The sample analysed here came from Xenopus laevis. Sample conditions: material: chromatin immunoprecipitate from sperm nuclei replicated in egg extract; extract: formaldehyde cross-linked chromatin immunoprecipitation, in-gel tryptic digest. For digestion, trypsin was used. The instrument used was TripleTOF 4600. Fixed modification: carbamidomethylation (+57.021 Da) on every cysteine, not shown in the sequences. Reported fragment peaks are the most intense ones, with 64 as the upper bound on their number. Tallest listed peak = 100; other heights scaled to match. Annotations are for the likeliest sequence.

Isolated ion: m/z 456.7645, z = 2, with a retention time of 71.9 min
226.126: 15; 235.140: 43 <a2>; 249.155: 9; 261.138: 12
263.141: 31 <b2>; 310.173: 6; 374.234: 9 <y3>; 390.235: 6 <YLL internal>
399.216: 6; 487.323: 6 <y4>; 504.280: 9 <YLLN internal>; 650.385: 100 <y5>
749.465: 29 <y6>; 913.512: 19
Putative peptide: YVYLLNK (prob. 0.99)
Theoretical neutral mass: 911.5117 Da
Mass error: +3.1 ppm
Share of listed intensity explained: 78%
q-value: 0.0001
Neutral mass: 911.514 Da